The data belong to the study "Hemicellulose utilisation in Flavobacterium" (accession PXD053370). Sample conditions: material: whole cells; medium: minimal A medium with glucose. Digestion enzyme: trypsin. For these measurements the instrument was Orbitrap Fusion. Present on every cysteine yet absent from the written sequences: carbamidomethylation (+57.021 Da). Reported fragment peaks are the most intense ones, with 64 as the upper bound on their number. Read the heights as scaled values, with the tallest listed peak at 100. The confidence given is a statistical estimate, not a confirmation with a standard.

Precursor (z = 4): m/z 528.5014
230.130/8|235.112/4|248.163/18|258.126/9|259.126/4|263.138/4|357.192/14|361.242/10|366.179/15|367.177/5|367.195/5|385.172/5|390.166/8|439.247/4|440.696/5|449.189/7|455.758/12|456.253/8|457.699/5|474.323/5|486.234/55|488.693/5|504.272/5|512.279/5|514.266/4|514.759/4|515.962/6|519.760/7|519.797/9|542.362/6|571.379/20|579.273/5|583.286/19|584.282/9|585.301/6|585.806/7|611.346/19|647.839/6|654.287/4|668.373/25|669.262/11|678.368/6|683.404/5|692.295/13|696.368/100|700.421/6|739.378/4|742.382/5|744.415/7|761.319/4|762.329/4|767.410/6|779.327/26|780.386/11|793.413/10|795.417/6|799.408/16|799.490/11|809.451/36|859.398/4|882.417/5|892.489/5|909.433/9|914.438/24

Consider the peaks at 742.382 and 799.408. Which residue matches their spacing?
A residue mass of 57.021, that of glycine (G), matches the observed gap of 57.026.

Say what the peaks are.
366.179 -> b3+, 390.166 -> b7++, 512.279 -> y4+, 514.266 -> y9++, 585.301 -> y11++, 585.806 -> y11++ 13C, 611.346 -> y5+, 692.295 -> b6+, 742.382 -> y6+, 761.319 -> b7-H2O+, 779.327 -> b7+, 799.408 -> y7+, 914.438 -> y8+

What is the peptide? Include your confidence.
VEHPDNSYAALDGMVEHVK, very strong, 99%

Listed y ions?
y4, y5, y6, y7, y8, y9 and y11.